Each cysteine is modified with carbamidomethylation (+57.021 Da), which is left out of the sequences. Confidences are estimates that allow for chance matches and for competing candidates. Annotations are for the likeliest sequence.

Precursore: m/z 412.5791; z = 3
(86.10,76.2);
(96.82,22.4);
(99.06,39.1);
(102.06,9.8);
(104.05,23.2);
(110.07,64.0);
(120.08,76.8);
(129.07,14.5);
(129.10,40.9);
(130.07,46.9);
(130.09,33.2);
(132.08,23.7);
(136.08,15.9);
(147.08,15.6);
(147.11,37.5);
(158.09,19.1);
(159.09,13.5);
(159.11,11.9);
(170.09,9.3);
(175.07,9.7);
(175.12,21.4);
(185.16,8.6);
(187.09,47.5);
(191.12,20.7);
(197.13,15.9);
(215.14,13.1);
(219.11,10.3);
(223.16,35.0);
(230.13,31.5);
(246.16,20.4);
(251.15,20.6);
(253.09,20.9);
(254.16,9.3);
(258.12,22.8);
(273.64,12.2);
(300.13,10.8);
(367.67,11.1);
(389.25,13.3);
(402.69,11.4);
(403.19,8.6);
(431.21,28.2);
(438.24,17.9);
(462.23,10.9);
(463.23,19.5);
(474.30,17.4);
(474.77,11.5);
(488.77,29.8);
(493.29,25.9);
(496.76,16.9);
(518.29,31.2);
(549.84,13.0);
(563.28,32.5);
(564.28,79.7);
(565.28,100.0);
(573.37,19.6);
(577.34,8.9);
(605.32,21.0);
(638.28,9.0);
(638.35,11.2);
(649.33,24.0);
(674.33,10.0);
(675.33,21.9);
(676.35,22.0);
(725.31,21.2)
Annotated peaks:
m/z 86.10: imm. L/I
m/z 110.07: imm. H
m/z 129.10: y1-H2O
m/z 130.09: y1-NH3
m/z 147.11: y1
m/z 223.16: a2
m/z 251.15: b2
m/z 438.24: b8^2
m/z 488.77: b9^2
m/z 493.29: y9^2
m/z 549.84: y10^2
Candidates:
  HITVRPGNTLK	0.99
Calculated monoisotopic mass: 1234.7146 Da
Precursor error: +0.7 ppm
Cleavages seen: 5 of 10
Stretches of unproven order: T3-N8

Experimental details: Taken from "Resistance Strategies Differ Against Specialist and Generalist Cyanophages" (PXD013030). The sample: organism: Synechococcus; treatment: cyanophage infection. Peptides were produced with trypsin as the protease. The peptide ions were fragmented by HCD; the mass spectrometer was Q Exactive.